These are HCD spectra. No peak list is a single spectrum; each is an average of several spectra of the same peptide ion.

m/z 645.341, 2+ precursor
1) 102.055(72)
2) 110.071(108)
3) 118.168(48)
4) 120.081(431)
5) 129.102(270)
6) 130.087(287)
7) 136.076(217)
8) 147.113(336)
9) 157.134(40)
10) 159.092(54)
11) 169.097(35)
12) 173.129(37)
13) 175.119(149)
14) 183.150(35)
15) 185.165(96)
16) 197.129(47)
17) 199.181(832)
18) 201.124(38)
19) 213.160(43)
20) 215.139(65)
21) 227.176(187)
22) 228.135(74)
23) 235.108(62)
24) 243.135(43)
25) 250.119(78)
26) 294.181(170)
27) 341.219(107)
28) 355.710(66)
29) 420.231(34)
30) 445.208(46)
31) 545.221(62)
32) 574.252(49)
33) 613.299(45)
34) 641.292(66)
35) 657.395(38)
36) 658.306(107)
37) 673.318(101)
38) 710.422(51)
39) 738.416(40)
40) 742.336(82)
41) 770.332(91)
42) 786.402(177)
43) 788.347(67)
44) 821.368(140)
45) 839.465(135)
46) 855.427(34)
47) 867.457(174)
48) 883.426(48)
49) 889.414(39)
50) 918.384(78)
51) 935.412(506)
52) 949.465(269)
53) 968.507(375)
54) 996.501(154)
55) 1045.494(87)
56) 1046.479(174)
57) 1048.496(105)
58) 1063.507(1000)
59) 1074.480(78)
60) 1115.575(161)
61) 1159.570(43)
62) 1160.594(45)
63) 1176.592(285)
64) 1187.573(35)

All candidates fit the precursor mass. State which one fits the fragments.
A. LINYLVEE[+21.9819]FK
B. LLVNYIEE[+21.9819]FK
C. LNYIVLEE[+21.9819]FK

LINYLVEE[+21.9819]FK, candidate A. Matched b and y ions: 12 for A, 8 for B and 8 for C.

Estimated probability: 99%
Assigned peaks: 147.11 = y1, 294.18 = y2, 445.21 = y3, 574.25 = y4, 673.32 = y5, 786.40 = y6, 949.47 = y7, 1063.51 = y8, 1176.59 = y9, 227.18 = b2, 341.22 = b3, 996.50 = b8, 129.10 = y1-18, 130.09 = y1-17, 1045.49 = y8-18, 1046.48 = y8-17, 1159.57 = y9-17, 199.18 = a2, 968.51 = a8, 185.17 = int LV-28, 213.16 = int LV, 228.14 = int IN, 102.06 = E immonium, 120.08 = F immonium, 136.08 = Y immonium